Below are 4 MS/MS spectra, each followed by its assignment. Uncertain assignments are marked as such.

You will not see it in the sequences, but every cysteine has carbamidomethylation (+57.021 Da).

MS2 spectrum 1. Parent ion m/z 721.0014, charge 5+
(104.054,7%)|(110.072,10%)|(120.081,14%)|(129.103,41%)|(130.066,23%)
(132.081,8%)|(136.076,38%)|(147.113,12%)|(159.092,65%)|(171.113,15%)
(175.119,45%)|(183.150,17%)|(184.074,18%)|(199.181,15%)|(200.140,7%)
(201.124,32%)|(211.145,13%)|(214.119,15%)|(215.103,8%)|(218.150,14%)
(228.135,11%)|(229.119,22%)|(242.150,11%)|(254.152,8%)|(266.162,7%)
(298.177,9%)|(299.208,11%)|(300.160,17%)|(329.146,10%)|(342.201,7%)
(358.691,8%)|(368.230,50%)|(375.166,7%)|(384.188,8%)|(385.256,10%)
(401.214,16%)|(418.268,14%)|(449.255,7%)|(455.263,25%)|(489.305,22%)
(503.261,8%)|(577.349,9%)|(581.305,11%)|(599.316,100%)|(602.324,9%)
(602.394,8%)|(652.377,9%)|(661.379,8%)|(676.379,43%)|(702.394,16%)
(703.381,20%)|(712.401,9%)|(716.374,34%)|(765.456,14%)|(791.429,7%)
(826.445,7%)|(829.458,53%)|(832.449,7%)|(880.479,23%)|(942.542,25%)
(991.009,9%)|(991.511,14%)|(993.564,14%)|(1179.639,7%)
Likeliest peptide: KPYNVNLLLGGVDPITHKPSLYWLDYLASLAK selected as M+2
Est. probability: 90%
Could also be: none close
Assignments:
(104.054,7%) <unassigned>|(110.072,10%) <H immonium>|(120.081,14%) <unassigned>|(129.103,41%) <y1-H2O>|(130.066,23%) <unassigned>
(132.081,8%) <unassigned>|(136.076,38%) <Y immonium>|(147.113,12%) <y1>|(159.092,65%) <W immonium>|(171.113,15%) <unassigned>
(175.119,45%) <unassigned>|(183.150,17%) <unassigned>|(184.074,18%) <unassigned>|(199.181,15%) <unassigned>|(200.140,7%) <y2-H2O>
(201.124,32%) <y2-NH3>|(211.145,13%) <unassigned>|(214.119,15%) <internal-GGV>|(215.103,8%) <unassigned>|(218.150,14%) <y2>
(228.135,11%) <internal-LGG>|(229.119,22%) <unassigned>|(242.150,11%) <unassigned>|(254.152,8%) <unassigned>|(266.162,7%) <unassigned>
(298.177,9%) <internal-PSL>|(299.208,11%) <unassigned>|(300.160,17%) <unassigned>|(329.146,10%) <internal-GGVD>|(342.201,7%) <unassigned>
(358.691,8%) <b6(2+)>|(368.230,50%) <unassigned>|(375.166,7%) <internal-PYN>|(384.188,8%) <unassigned>|(385.256,10%) <unassigned>
(401.214,16%) <unassigned>|(418.268,14%) <y4>|(449.255,7%) <internal-PITH>|(455.263,25%) <unassigned>|(489.305,22%) <y5>
(503.261,8%) <b4>|(577.349,9%) <internal-PITHK>|(581.305,11%) <unassigned>|(599.316,100%) <unassigned>|(602.324,9%) <unassigned>
(602.394,8%) <y6>|(652.377,9%) <unassigned>|(661.379,8%) <unassigned>|(676.379,43%) <unassigned>|(702.394,16%) <unassigned>
(703.381,20%) <unassigned>|(712.401,9%) <unassigned>|(716.374,34%) <b6>|(765.456,14%) <y7>|(791.429,7%) <unassigned>
(826.445,7%) <unassigned>|(829.458,53%) <b7>|(832.449,7%) <unassigned>|(880.479,23%) <y8>|(942.542,25%) <b8>
(991.009,9%) <unassigned>|(991.511,14%) <unassigned>|(993.564,14%) <y9>|(1179.639,7%) <y10>

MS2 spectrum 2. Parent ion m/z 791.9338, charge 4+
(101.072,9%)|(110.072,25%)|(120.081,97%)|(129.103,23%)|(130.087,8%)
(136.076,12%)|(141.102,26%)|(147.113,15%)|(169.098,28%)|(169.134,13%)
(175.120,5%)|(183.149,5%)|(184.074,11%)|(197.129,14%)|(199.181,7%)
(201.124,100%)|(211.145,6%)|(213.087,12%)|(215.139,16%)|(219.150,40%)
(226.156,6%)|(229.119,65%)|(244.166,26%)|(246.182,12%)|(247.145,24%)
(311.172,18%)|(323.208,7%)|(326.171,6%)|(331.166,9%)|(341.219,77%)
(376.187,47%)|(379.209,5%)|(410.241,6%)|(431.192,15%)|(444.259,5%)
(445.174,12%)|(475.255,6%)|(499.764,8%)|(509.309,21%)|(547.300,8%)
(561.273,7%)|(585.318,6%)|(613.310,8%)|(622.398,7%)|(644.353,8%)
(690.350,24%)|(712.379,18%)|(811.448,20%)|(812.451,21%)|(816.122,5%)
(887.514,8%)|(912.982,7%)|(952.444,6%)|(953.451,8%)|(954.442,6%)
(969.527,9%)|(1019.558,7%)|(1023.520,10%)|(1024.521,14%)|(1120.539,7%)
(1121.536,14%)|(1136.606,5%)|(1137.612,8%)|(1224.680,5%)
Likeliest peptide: DIFVELPVNVHNSHLLTSFLHQIPAPPK selected as M+2
Est. probability: 60%
Could also be: DIFVELPVNVHN(+0.98)SHLLTSFLHQIPAPPK selected as M+1 (prob. 20%); DIFVELPVN(+0.98)VHNSHLLTSFLHQIPAPPK selected as M+1 (prob. 5%)
Either deamidation, or the instrument picked a heavier isotope.
Assignments (top candidate):
(101.072,9%) <Q immonium>|(110.072,25%) <H immonium>|(120.081,97%) <F immonium>|(129.103,23%) <y1-H2O>|(130.087,8%) <y1-NH3>
(136.076,12%) <unassigned>|(141.102,26%) <internal-PA-CO>|(147.113,15%) <y1>|(169.098,28%) <internal-PA>|(169.134,13%) <internal-PV-CO>
(175.120,5%) <unassigned>|(183.149,5%) <internal-LP-CO>|(184.074,11%) <unassigned>|(197.129,14%) <internal-PV>|(199.181,7%) <unassigned>
(201.124,100%) <a2>|(211.145,6%) <internal-LP>|(213.087,12%) <unassigned>|(215.139,16%) <internal-LT>|(219.150,40%) <internal-FV-CO>
(226.156,6%) <y2-H2O>|(229.119,65%) <b2>|(244.166,26%) <y2>|(246.182,12%) <unassigned>|(247.145,24%) <internal-FV>
(311.172,18%) <internal-PVN>|(323.208,7%) <y3-H2O>|(326.171,6%) <unassigned>|(331.166,9%) <unassigned>|(341.219,77%) <y3>
(376.187,47%) <b3>|(379.209,5%) <internal-LHQ>|(410.241,6%) <internal-PVNV>|(431.192,15%) <unassigned>|(444.259,5%) <y8(2+)>
(445.174,12%) <unassigned>|(475.255,6%) <b4>|(499.764,8%) <unassigned>|(509.309,21%) <y5>|(547.300,8%) <internal-PVNVH>
(561.273,7%) <unassigned>|(585.318,6%) <unassigned>|(613.310,8%) <unassigned>|(622.398,7%) <y6>|(644.353,8%) <unassigned>
(690.350,24%) <unassigned>|(712.379,18%) <unassigned>|(811.448,20%) <unassigned>|(812.451,21%) <unassigned>|(816.122,5%) <y22(3+)>
(887.514,8%) <y8>|(912.982,7%) <unassigned>|(952.444,6%) <unassigned>|(953.451,8%) <unassigned>|(954.442,6%) <unassigned>
(969.527,9%) <unassigned>|(1019.558,7%) <unassigned>|(1023.520,10%) <unassigned>|(1024.521,14%) <unassigned>|(1120.539,7%) <unassigned>
(1121.536,14%) <unassigned>|(1136.606,5%) <unassigned>|(1137.612,8%) <unassigned>|(1224.680,5%) <unassigned>

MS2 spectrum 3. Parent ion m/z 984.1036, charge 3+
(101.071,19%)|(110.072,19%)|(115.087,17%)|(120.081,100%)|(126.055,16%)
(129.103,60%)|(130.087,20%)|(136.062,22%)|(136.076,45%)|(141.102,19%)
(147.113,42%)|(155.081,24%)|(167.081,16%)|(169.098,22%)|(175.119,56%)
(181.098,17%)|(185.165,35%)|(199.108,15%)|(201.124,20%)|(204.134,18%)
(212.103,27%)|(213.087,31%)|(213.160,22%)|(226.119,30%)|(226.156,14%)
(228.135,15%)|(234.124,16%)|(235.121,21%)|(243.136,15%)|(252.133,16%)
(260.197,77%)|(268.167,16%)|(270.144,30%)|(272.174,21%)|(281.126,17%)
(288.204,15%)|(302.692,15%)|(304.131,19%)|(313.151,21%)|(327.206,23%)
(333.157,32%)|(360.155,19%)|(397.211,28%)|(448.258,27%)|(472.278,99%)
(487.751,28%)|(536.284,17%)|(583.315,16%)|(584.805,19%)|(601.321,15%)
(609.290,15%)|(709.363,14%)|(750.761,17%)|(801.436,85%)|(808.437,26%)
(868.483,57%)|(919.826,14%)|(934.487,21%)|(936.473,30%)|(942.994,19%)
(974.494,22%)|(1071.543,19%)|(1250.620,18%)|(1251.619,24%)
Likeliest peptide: VLNFENDSSYASMGSS(+79.97)PNTPGLEPDIK selected as M+1
Est. probability: 40%
Could also be: VLNFENDSSYASMGS(+79.97)SPNTPGLEPDIK selected as M+1 (prob. 20%); VLNFENDSSYASMGSSPNT(+79.97)PGLEPDIK selected as M+1 (prob. 10%); VLNFENDSSYAS(+79.97)MGSSPNTPGLEPDIK selected as M+1 (prob. 5%); anything else (prob. 25%)
Same sequence; the site is what is uncertain.
Assignments (top candidate):
(101.071,19%) <unassigned>|(110.072,19%) <unassigned>|(115.087,17%) <unassigned>|(120.081,100%) <F immonium>|(126.055,16%) <unassigned>
(129.103,60%) <y1-H2O>|(130.087,20%) <y1-NH3>|(136.062,22%) <unassigned>|(136.076,45%) <Y immonium>|(141.102,19%) <unassigned>
(147.113,42%) <y1>|(155.081,24%) <unassigned>|(167.081,16%) <unassigned>|(169.098,22%) <unassigned>|(175.119,56%) <unassigned>
(181.098,17%) <unassigned>|(185.165,35%) <a2>|(199.108,15%) <unassigned>|(201.124,20%) <unassigned>|(204.134,18%) <unassigned>
(212.103,27%) <unassigned>|(213.087,31%) <unassigned>|(213.160,22%) <b2>|(226.119,30%) <unassigned>|(226.156,14%) <unassigned>
(228.135,15%) <unassigned>|(234.124,16%) <unassigned>|(235.121,21%) <unassigned>|(243.136,15%) <unassigned>|(252.133,16%) <unassigned>
(260.197,77%) <y2>|(268.167,16%) <internal-PGL>|(270.144,30%) <unassigned>|(272.174,21%) <unassigned>|(281.126,17%) <unassigned>
(288.204,15%) <unassigned>|(302.692,15%) <unassigned>|(304.131,19%) <unassigned>|(313.151,21%) <internal-PNT>|(327.206,23%) <b3>
(333.157,32%) <unassigned>|(360.155,19%) <unassigned>|(397.211,28%) <internal-PGLE>|(448.258,27%) <unassigned>|(472.278,99%) <y4>
(487.751,28%) <unassigned>|(536.284,17%) <unassigned>|(583.315,16%) <y5-H2O>|(584.805,19%) <unassigned>|(601.321,15%) <y5>
(609.290,15%) <internal-PGLEPD>|(709.363,14%) <unassigned>|(750.761,17%) <unassigned>|(801.436,85%) <unassigned>|(808.437,26%) <unassigned>
(868.483,57%) <y8>|(919.826,14%) <unassigned>|(934.487,21%) <unassigned>|(936.473,30%) <unassigned>|(942.994,19%) <unassigned>
(974.494,22%) <unassigned>|(1071.543,19%) <unassigned>|(1250.620,18%) <unassigned>|(1251.619,24%) <unassigned>

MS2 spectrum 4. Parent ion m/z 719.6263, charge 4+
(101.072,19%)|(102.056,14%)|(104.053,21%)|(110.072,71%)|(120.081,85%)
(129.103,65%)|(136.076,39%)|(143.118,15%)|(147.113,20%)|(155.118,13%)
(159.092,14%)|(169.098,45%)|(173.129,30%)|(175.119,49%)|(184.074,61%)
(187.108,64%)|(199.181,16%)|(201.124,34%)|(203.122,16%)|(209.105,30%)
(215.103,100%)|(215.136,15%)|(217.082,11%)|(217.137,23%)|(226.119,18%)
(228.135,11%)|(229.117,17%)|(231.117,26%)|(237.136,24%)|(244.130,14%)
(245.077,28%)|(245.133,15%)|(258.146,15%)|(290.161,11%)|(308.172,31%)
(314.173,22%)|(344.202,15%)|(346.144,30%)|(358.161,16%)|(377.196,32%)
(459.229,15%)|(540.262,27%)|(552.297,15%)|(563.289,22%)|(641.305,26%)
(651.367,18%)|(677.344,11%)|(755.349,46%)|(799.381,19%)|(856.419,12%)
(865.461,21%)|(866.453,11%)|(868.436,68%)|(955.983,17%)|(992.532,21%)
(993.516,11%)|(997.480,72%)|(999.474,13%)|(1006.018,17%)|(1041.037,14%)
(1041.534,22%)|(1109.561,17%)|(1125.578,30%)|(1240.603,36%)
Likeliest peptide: VDVMIVHAVSLLDELDKELNTYAMR selected as M+1
Est. probability: 99%
Could also be: none close
Assignments:
(101.072,19%) <unassigned>|(102.056,14%) <E immonium>|(104.053,21%) <M immonium>|(110.072,71%) <H immonium>|(120.081,85%) <unassigned>
(129.103,65%) <unassigned>|(136.076,39%) <Y immonium>|(143.118,15%) <unassigned>|(147.113,20%) <unassigned>|(155.118,13%) <unassigned>
(159.092,14%) <unassigned>|(169.098,45%) <unassigned>|(173.129,30%) <internal-SL-CO>|(175.119,49%) <y1>|(184.074,61%) <unassigned>
(187.108,64%) <a2>|(199.181,16%) <unassigned>|(201.124,34%) <internal-SL>|(203.122,16%) <internal-VM-CO>|(209.105,30%) <internal-HA>
(215.103,100%) <b2>|(215.136,15%) <unassigned>|(217.082,11%) <internal-DE-CO>|(217.137,23%) <internal-MI-CO>|(226.119,18%) <unassigned>
(228.135,11%) <internal-LN>|(229.117,17%) <internal-LD>|(231.117,26%) <internal-VM>|(237.136,24%) <internal-VH>|(244.130,14%) <internal-DK>
(245.077,28%) <internal-DE>|(245.133,15%) <internal-MI>|(258.146,15%) <internal-KE>|(290.161,11%) <unassigned>|(308.172,31%) <internal-VHA>
(314.173,22%) <b3>|(344.202,15%) <internal-VMI>|(346.144,30%) <internal-DVM>|(358.161,16%) <internal-LDE>|(377.196,32%) <y3>
(459.229,15%) <internal-DVMI>|(540.262,27%) <y4>|(552.297,15%) <unassigned>|(563.289,22%) <y9(2+)>|(641.305,26%) <y5>
(651.367,18%) <unassigned>|(677.344,11%) <y11(2+)>|(755.349,46%) <y6>|(799.381,19%) <y13(2+)>|(856.419,12%) <unassigned>
(865.461,21%) <b8>|(866.453,11%) <b16-H2O(2+)>|(868.436,68%) <y7>|(955.983,17%) <y16(2+)>|(992.532,21%) <unassigned>
(993.516,11%) <unassigned>|(997.480,72%) <y8>|(999.474,13%) <unassigned>|(1006.018,17%) <unassigned>|(1041.037,14%) <y18(2+)>
(1041.534,22%) <y18(2+) 13C>|(1109.561,17%) <y19(2+)>|(1125.578,30%) <y9>|(1240.603,36%) <y10>

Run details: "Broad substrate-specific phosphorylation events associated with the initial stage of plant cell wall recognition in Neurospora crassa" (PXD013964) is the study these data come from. The sample under study is from Neurospora crassa. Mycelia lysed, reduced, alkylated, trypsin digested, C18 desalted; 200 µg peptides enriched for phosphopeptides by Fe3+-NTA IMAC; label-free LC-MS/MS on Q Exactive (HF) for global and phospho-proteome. The peptides result from digestion with trypsin.